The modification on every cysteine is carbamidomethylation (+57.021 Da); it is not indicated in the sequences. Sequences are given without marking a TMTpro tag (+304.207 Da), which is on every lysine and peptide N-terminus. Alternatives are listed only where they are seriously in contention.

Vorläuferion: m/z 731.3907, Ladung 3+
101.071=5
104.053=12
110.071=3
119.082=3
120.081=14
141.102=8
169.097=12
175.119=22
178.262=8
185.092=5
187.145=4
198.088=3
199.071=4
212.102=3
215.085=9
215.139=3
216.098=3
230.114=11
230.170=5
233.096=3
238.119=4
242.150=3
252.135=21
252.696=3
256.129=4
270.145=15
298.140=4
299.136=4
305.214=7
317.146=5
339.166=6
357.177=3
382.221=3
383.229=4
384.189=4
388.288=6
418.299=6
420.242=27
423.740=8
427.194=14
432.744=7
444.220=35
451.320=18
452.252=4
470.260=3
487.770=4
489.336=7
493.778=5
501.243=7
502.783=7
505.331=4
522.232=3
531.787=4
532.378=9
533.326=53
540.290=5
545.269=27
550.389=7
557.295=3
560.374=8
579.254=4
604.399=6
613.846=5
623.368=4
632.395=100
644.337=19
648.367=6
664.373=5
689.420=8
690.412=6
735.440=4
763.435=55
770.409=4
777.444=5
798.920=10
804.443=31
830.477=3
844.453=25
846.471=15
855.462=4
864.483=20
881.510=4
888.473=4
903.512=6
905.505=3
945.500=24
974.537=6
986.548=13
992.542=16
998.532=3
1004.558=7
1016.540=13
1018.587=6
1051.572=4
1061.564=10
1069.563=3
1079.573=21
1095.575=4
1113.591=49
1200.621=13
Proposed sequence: DIVMTQSPATLSVTPGDR
Probability: 99%
Next best: none close
PTMs: only the fixed ones
Elemental formula: C87[13C]7H159N23[15N]2O32S
Theoretical neutral mass: 2191.1479 Da
Mass error: +1.1 ppm
Intensity explained: 71%
Backbone bonds with an ion: 14 of 17
Peak annotations: 101.071 = immonium Q; 104.053 = immonium M; 141.102 = int PA-CO; 169.097 = int PA; 175.119 = y(1); 185.092 = int SP; 187.145 = int TL-CO; 198.088 = int QS-H2O; 212.102 = int TQ-H2O; 215.085 = int MT-H2O; 215.139 = int TL; 216.098 = int QS; 230.114 = int TQ; 233.096 = int MT; 238.119 = int SPA-H2O; 252.135 = int PAT-H2O; 256.129 = int SPA; 270.145 = int PAT; 299.136 = int TQS-H2O; 305.214 = cleaved tag; 317.146 = int TQS; 357.177 = int SPAT; 383.229 = int PATL; 384.189 = int QSPA; 420.242 = b(1); 427.194 = y(4)-NH3; 444.220 = y(4); 470.260 = int PATLS; 505.331 = a(2); 533.326 = b(2); 545.269 = y(5); 557.295 = y(11)^2+; 604.399 = a(3); 632.395 = b(3); 644.337 = y(6); 735.440 = a(4); 763.435 = b(4); 844.453 = y(8); 846.471 = b(5)-H2O; 864.483 = b(5); 945.500 = y(9); 974.537 = b(6)-H2O; 992.542 = b(6); 998.532 = y(10)-H2O; 1016.540 = y(10); 1051.572 = a(7); 1061.564 = b(7)-H2O; 1079.573 = b(7); 1095.575 = y(11)-H2O; 1113.591 = y(11); 1200.621 = y(12)

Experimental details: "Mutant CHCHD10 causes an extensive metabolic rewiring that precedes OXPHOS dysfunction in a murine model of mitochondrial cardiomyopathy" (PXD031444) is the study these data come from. Origin (species): Mus musculus. Experimental condition: material: heart. Protein digestion was performed with trypsin. The instrument in this experiment was Orbitrap Fusion Lumos; ions were fragmented by HCD.